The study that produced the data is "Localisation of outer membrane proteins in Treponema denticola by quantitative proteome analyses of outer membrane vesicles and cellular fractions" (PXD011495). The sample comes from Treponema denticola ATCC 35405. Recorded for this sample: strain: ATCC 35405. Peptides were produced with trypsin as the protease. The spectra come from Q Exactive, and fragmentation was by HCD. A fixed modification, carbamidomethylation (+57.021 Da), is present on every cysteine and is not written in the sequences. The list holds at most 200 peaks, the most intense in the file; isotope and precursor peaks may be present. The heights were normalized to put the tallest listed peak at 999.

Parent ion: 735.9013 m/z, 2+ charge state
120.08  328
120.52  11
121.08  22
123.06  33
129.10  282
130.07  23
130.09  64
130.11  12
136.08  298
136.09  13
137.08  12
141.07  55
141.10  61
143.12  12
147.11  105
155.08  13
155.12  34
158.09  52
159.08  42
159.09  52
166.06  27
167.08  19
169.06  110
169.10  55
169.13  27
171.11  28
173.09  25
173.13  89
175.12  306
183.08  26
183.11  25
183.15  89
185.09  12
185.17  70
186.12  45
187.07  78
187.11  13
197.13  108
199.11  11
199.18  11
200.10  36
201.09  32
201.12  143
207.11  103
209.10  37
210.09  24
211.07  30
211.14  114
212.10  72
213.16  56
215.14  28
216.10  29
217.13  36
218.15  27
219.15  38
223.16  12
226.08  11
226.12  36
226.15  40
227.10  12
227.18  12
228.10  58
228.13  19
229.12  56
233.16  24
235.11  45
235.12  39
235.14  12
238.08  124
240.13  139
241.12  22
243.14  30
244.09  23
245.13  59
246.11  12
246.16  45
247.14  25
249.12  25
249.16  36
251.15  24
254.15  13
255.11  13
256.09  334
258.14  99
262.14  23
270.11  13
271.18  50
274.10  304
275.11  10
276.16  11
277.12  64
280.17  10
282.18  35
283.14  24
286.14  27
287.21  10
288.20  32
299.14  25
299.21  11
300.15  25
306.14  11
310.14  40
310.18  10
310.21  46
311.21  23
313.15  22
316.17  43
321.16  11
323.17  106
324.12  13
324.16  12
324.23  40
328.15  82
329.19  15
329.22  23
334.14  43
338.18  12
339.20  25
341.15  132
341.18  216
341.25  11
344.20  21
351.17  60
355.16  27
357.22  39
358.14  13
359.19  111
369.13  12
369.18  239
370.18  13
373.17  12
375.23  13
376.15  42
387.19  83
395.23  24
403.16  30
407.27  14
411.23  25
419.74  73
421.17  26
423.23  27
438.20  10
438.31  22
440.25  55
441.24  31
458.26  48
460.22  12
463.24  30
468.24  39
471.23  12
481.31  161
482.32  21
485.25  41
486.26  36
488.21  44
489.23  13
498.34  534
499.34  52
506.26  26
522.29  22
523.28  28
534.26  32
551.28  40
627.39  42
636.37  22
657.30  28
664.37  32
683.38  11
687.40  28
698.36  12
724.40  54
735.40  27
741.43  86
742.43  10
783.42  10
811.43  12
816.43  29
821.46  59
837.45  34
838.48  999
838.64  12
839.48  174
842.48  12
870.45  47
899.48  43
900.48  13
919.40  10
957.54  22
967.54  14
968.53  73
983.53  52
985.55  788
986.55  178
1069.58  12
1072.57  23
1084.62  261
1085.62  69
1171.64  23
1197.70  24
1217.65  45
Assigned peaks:
- immonium F, 120.08
- immonium F iso1, 121.08
- y1-17, 158.09
- a2, 159.08
- b2-18, 169.06
- int(SL-28), 173.13
- y1, 175.12
- int(SL-18), 183.11
- int(PL-28), 183.15
- int(LV-28), 185.17
- b2, 187.07
- int(EP-28), 199.11
- int(LI-28), 199.18
- int(SL), 201.12
- int(PL), 211.14
- int(PN), 212.10
- int(LV), 213.16
- int(NE-28), 216.10
- int(FP-28), 217.13
- int(VF-28), 219.15
- int(NE-18), 226.08
- int(EP), 227.10
- int(LI), 227.18
- int(GSL-18), 240.13
- int(NE), 244.09
- int(FP), 245.13
- a3, 246.11
- int(VF), 247.14
- b3-18, 256.09
- int(GSL), 258.14
- y2-17, 271.18
- b3, 274.10
- b3 iso1, 275.11
- y2, 288.20
- int(PLI), 324.23
- int(PNE), 341.15
- int(VFP), 344.20
- int(GSLV), 357.22
- a4, 359.19
- b4-18, 369.18
- b4-18 iso1, 370.18
- b4, 387.19
- y7-17^2, 411.23
- y7^2, 419.74
- int(PNEP), 438.20
- b5-18, 468.24
- y4-17, 481.31
- y4-17 iso1, 482.32
- y4, 498.34
- y4 iso1, 499.34
- int(PNEPL), 551.28
- y5, 627.39
- int(PNEPLI), 664.37
- y6-17, 724.40
- y6, 741.43
- y6 iso1, 742.43
- y7-17, 821.46
- y7, 838.48
- y7 iso1, 839.48
- y8-18, 967.54
- y8-17, 968.53
- y8, 985.55
- y8 iso1, 986.55
- y9, 1084.62
- y9 iso1, 1085.62
- y10, 1197.70
Possible identities:
1. EGSLVFPNEPLIR 99%
Elemental formula: C67H107N17O20; Precursor mass error: +0.1 ppm; Cleavages seen: 10 of 12; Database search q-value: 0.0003; Precursor neutral mass: 1469.788 Da